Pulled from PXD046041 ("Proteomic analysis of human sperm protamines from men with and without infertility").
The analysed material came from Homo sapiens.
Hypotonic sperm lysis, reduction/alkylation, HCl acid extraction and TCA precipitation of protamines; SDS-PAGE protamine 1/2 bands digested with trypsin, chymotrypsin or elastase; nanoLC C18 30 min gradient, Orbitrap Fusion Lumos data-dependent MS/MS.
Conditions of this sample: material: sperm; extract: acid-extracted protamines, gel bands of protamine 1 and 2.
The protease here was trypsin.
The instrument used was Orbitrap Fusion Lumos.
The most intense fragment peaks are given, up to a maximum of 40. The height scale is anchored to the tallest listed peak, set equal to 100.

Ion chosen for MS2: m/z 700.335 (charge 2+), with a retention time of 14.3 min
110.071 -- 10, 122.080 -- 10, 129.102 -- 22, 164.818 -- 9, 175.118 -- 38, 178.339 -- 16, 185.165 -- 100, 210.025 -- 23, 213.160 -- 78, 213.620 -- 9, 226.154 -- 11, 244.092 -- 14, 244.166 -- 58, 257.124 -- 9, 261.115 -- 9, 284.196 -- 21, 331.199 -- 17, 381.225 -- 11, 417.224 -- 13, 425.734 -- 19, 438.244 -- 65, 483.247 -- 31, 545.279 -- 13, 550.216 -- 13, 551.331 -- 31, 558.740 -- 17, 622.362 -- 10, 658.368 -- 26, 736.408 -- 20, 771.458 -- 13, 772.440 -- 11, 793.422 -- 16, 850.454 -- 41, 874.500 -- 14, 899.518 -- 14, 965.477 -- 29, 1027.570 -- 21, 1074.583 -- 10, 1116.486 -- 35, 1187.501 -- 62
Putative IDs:
#1 VIAC(triox)DGGGGALGHPK, very likely
Mods: trioxidation on C4
Protein match: NADH dehydrogenase [ubiquinone] iron-sulfur protein 6, mitochondrial (NDUFS6, O75380)
Precursor neutral mass: 1398.655 Da
Residues whose order the peaks leave open: V1-I2, P14-K15
Assigned peaks: imm(H) = 110.07 | y1-H2O = 129.10 | a2 = 185.17 | b2 = 213.16 | y2-H2O = 226.15 | y2 = 244.17 | b3 = 284.20 | y3 = 381.23 | y10-NH3 2+ = 417.22 | y10 2+ = 425.73 | y4 = 438.24 | y11 2+ = 483.25 | b5 = 550.22 | y5 = 551.33 | y12 2+ = 558.74 | y6 = 622.36 | y8 = 736.41 | y9 = 793.42 | y10 = 850.45 | y11 = 965.48 | y12 = 1116.49 | y13 = 1187.50